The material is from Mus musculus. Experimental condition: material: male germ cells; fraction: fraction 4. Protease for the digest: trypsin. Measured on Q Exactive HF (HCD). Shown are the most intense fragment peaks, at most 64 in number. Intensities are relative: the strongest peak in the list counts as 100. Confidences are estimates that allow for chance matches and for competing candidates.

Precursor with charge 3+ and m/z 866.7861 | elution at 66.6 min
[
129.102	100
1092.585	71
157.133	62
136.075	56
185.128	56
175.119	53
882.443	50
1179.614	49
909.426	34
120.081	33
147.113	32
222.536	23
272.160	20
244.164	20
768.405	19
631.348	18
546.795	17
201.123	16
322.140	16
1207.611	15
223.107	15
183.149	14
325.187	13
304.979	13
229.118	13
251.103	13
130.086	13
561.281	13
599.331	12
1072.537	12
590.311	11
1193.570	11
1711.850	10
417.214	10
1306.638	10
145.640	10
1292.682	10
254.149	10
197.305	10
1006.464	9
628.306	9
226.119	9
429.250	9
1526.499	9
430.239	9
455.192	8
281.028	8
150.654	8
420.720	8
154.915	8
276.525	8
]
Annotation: y1 (175.119), y5 (631.348), y6 (768.405), y7 (882.443), y9 (1092.585), y9(2+) (546.795), y10 (1179.614), y10(2+) (590.311), y21(2+) (1207.611), b2 (185.128), b3 (272.160), b11 (1193.570), b12 (1306.638), b3-H2O (254.149), b4-H2O (417.214), a2 (157.133), a3 (244.164), int LS (201.123), int SY-CO (223.107), int LD (229.118), int SY (251.103), int SYA (322.140), int PIN (325.187), immonium Y (136.075)
What it could be:
- ALSYASLDKEDLLSPINHNTLQR	strong
Modified residues: none
Formula: C113H184N32O38
Calculated monoisotopic mass: 2597.3449 Da
Matched intensity: 59%
Backbone bonds with an ion: 10 of 22
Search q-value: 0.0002
Protein match: Rapamycin-insensitive companion of mTOR (Rictor, Q6QI06)
Protein positions: 1382-1404
Species: Mus musculus
Measured neutral mass: 2597.336 Da
Residues whose order the peaks leave open: A1-L2, Y4-D11, P15-I16, N19-Q22